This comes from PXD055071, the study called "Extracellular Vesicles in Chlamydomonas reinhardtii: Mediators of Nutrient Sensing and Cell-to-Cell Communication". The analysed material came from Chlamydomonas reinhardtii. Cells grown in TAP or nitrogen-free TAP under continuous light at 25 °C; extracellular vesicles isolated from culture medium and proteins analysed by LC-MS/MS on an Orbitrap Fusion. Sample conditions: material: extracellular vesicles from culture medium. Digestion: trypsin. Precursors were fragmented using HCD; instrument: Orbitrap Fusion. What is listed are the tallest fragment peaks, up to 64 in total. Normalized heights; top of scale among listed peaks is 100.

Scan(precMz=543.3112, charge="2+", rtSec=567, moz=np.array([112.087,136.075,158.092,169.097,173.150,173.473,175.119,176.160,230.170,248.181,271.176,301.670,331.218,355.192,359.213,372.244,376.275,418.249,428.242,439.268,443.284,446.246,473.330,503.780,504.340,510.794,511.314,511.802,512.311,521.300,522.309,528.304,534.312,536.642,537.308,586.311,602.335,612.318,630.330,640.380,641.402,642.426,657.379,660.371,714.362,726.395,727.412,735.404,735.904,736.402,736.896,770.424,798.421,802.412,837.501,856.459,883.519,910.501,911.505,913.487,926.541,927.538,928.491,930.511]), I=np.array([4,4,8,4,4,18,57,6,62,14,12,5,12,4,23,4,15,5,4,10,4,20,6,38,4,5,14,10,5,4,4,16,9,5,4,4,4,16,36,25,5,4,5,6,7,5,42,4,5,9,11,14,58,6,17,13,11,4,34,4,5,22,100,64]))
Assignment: (tmt)-ESPSPALR
Confidence: high
Close rivals: -
PTMs: a TMT 6/10/11-plex tag on the N-terminus; Explained intensity: 47%; Bond coverage: 5 of 7; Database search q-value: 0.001; Residues the ladder does not order: P3-S4, P5-A6
Ion assignments: y1 (175.119), y6 (640.380), y7 (727.412), b1 (359.213), b2 (446.246), b4 (630.330), b6 (798.421), b7 (911.505), y1-NH3 (158.092), y2-NH3 (271.176), y4-NH3 (439.268), b4-H2O (612.318), a1 (331.218), a2 (418.249), a4 (602.335), a6 (770.424), precursor-H2O²⁺ (534.312), imm. R-NH3 (112.087), whole tag (230.170)